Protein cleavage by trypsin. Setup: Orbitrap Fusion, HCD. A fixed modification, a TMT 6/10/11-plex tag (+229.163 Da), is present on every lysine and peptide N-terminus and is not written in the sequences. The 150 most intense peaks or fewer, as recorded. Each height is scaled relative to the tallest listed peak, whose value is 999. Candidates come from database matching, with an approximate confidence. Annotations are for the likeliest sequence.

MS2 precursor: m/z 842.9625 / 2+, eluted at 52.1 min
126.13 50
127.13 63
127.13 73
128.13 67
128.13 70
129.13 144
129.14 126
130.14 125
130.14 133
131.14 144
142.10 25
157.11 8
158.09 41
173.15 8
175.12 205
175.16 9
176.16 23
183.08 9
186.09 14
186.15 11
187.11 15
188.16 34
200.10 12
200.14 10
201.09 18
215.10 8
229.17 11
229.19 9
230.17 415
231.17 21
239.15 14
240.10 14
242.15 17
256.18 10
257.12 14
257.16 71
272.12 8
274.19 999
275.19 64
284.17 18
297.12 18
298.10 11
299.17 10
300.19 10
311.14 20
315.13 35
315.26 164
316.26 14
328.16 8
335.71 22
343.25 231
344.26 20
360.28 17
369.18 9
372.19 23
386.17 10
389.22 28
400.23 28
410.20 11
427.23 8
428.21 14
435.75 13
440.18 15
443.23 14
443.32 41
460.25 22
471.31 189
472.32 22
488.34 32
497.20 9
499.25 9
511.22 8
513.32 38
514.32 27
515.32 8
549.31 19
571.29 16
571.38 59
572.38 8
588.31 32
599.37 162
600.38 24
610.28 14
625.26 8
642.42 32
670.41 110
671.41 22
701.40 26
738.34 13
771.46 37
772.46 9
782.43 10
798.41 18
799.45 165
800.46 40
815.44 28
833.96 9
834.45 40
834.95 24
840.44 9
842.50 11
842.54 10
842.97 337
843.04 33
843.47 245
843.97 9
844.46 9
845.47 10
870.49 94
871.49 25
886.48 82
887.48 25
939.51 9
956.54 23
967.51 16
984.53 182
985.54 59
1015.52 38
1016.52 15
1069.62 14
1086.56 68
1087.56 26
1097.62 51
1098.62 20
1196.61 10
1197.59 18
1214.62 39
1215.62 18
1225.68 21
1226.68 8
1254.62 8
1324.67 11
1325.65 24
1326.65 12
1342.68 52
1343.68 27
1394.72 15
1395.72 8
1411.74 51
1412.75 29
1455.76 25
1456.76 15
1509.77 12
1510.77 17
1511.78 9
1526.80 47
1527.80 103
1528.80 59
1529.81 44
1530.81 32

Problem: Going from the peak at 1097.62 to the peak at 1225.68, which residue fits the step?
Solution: It works out to 128.06, which fits glutamine (Q) (residue mass 128.06).

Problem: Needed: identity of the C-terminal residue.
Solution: Arginine (R).

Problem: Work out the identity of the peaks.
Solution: 175.12 [y1 +R] | 274.19 [y2 +V] | 389.22 [y3 +D] | 460.25 [y4 +A] | 588.31 [y5 +Q] | 701.40 [y6 +I] | 815.44 [y7 +N] | 886.48 [y8 +A] | 1015.52 [y9 +E] | 1086.56 [y10 +A] | 1214.62 [y11 +Q] | 1342.68 [y12 +Q] | 343.25 [b1 +L] | 471.31 [b2 +Q] | 599.37 [b3 +Q] | 670.41 [b4 +A] | 799.45 [b5 +E] | 870.49 [b6 +A] | 984.53 [b7 +N] | 1097.62 [b8 +I] | 1225.68 [b9 +Q] | 1411.74 [b11 +AD] | 157.11 [y1-H2O] | 158.09 [y1-NH3] | 256.18 [y2-H2O] | 257.16 [y2-NH3] | 372.19 [y3-NH3] | 443.23 [y4-NH3] | 571.29 [y5-NH3] | 798.41 [y7-NH3] | 1196.61 [y11-H2O] | 1197.59 [y11-NH3] | 1324.67 [y12-H2O] | 1325.65 [y12-NH3] | 782.43 [b5-NH3] | 967.51 [b7-NH3] | 1394.72 [b11-NH3] | 315.26 [a1] | 443.32 [a2] | 571.38 [a3] | 642.42 [a4] | 771.46 [a5] | 842.50 [a6] | 956.54 [a7] | 1069.62 [a8] | 833.96 [precursor-H2O++] | 834.45 [precursor-NH3++] | 842.97 [precursor++] | 183.08 [int. AE-H2O] | 186.09 [int. AN] | 187.11 [int. DV-CO] | 200.10 [int. QA] | 201.09 [int. AE] | 215.10 [int. DV] | 242.15 [int. IQ] | 257.12 [int. QQ] | 272.12 [int. AEA] | 297.12 [int. EAN-H2O] | 299.17 [int. ANI] | 315.13 [int. EAN] | 328.16 [int. QQA] | 386.17 [int. AEAN] | 427.23 [int. ANIQ] | 428.21 [int. EANI] | 230.17 [cleaved tag] | 126.13 [tag reporter] | 127.13 [tag reporter] | 127.13 [tag reporter] | 128.13 [tag reporter] | 128.13 [tag reporter] | 129.13 [tag reporter] | 129.14 [tag reporter] | 130.14 [tag reporter] | 130.14 [tag reporter] | 131.14 [tag reporter] | 231.17 [cleaved tag M+1] | 275.19 [y2 M+1] | 316.26 [a1 M+1] | 344.26 [b1 M+1] | 472.32 [b2 M+1] | 572.38 [a3 M+1] | 600.38 [b3 M+1] | 671.41 [b4 M+1] | 772.46 [a5 M+1] | 800.46 [b5 M+1] | 834.95 [precursor-NH3++ M+1] | 843.47 [precursor++ M+1] | 843.97 [precursor++ M+2] | 844.46 [precursor++ M+3] | 871.49 [b6 M+1] | 887.48 [y8 M+1] | 985.54 [b7 M+1] | 1016.52 [y9 M+1] | 1087.56 [y10 M+1] | 1098.62 [b8 M+1] | 1215.62 [y11 M+1] | 1226.68 [b9 M+1] | 1326.65 [y12-NH3 M+1] | 1343.68 [y12 M+1] | 1395.72 [b11-NH3 M+1] | 1412.75 [b11 M+1]

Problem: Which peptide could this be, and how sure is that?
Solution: LQQAEANIQADVR
Match probability: 99%
Lower-ranked matches: nothing close